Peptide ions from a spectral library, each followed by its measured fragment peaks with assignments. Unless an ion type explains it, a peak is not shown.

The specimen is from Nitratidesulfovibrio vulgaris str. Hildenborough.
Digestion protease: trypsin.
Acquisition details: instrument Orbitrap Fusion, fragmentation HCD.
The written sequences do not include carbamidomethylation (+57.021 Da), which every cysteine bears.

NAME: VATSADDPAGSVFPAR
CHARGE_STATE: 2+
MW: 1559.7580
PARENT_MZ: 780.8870
#Mass,height,label
143.1189,31,a2
171.1135,160,b2
175.1201,185,y1
331.1624,45,ATSA internal
343.2107,268,y3
430.2319,42,b5
451.2528,51,y9++
490.2792,61,y4
733.4008,181,y7
901.4929,999,y9
1016.5197,177,y10
1131.5426,147,y11
1202.5864,187,y12
1289.6161,149,y13
Conf.: secure, 99%

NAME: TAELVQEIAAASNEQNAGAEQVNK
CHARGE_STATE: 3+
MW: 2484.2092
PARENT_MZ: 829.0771
#Mass,height,label
101.0714,128,Q immonium
129.1028,143,y1-H2O
145.0977,221,a2
173.0923,464,b2
240.0997,120,GAE-H2O internal
243.1100,124,NAG internal
258.1096,396,GAE internal
261.1562,897,y2
302.1363,807,b3
360.2253,173,y3
371.1939,152,QEI internal
415.2213,456,b4
470.2629,133,ELVQ internal
486.2962,119,a5
488.2859,129,y4
496.2796,113,b5-H2O
514.2884,253,b5
617.3277,164,y5
745.3878,999,y7
771.3958,200,b7
816.4240,560,y8
930.4717,741,y9
955.5159,146,b9
1058.5333,195,y10
Conf.: secure, 99%